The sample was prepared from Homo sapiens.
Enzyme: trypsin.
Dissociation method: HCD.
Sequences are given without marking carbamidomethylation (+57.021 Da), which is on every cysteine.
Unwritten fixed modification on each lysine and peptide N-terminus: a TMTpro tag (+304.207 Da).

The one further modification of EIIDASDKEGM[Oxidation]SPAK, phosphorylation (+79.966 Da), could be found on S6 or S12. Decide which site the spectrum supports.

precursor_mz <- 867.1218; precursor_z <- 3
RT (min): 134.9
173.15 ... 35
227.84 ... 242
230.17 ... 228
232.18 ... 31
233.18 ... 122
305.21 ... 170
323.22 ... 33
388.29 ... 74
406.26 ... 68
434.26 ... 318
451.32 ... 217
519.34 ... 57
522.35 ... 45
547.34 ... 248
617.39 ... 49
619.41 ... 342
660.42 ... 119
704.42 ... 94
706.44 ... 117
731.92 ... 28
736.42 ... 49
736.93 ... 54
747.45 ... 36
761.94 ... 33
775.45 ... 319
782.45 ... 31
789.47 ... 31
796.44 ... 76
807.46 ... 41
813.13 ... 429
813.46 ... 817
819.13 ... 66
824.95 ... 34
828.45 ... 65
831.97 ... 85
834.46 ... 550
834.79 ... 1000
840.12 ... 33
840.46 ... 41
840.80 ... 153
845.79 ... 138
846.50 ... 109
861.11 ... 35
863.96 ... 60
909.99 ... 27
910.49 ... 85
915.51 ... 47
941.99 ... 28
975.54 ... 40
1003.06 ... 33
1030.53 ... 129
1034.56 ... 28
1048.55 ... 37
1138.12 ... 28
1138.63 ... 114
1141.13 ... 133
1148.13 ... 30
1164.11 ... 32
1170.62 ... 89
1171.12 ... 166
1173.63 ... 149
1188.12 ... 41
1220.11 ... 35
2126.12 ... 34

The modification is placed on S6, which gives EIIDAS[Phospho]DKEGM[Oxidation]SPAK. S6 fits y4+ at 706.44, y8++ at 736.42 and y6+ at 910.49; the alternative, S12, fails to.

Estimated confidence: 0.99
Fragment assignments: 451.32 is y1+ +K, 522.35 is y2+ +A, 619.41 is y3+ +P, 706.44 is y4+ +S, 910.49 is y6+ +GM[Oxidation], 736.42 is y8++ +KE, 434.26 is b1+ +E, 547.34 is b2+ +I, 660.42 is b3+ +I, 775.45 is b4+ +D, 789.47 is y5-CH4SO+, 846.50 is y6-CH4SO+, 975.54 is y7-CH4SO+, 704.42 is y8-CH4SO++, 828.45 is y10-H3PO4++, 863.96 is y11-H3PO4++, 1034.56 is y14-H3PO4++, 915.51 is b6-H3PO4+, 1030.53 is b7-H3PO4+, 731.92 is b8-H3PO4++, 796.44 is b9-H3PO4++, 824.95 is b10-H3PO4++, 941.99 is b12-H3PO4++, 406.26 is a1+, 519.34 is a2+, 747.45 is a4+, 834.46 is precursor-H3PO4+++, 845.79 is precursor-CH4SO+++, 861.11 is precursor-H2O+++, 305.21 is tag ion, 736.93 is y8++ 13C, 834.79 is precursor-H3PO4+++ 13C